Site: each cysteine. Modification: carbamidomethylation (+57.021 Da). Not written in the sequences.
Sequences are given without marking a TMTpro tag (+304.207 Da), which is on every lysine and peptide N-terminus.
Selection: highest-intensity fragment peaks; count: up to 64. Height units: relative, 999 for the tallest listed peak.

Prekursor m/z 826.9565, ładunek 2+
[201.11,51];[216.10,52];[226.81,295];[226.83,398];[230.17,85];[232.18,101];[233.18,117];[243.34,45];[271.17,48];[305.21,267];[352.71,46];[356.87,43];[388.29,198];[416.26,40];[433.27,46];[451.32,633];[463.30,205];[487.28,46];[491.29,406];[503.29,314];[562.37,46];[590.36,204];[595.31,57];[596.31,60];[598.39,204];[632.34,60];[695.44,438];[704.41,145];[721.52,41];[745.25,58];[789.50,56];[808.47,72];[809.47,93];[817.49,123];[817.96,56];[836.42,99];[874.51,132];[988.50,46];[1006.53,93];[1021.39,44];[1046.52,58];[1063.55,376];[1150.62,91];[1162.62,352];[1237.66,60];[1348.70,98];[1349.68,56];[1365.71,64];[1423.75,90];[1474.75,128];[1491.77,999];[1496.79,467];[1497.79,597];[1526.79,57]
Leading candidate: WVGGIGFESQIR
Assignment confidence: secure, 99%
Formula: C70[13C]7H118N18[15N]2O20
Monoisotopic mass: 1651.9007 Da
Explained intensity: 36%
Backbone bonds with an ion: 10 of 11
Protein's organism: Bdellovibrio bacteriovorus
Neutral mass: 1651.898 Da
Residues whose order the peaks leave open: I11-R12
Peak labels: y3 416.26, y4 503.29, y5 632.34, y7 836.42, y9 1006.53, y10 1063.55, y11 1162.62, b1 491.29, b2 590.36, b4 704.41, b5 817.49, b6 874.51, b8 1150.62, b9 1237.66, b10 1365.71, y2-NH3 271.17, y10-NH3 1046.52, a1 463.30, a2 562.37, a5 789.50, precursor-H2O++ 817.96, cleaved tag 305.21

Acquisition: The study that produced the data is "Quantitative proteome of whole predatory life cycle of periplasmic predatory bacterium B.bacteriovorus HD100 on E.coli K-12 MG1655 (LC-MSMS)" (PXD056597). Source organism: Bdellovibrio bacteriovorus HD100. Sample details: strain: HD100 and K-12 MG1655; material: cell pellet; genotype: wild type; medium: Ca/HEPES buffer. The protease used was trypsin. The experiment used Orbitrap Fusion Lumos as its mass spectrometer.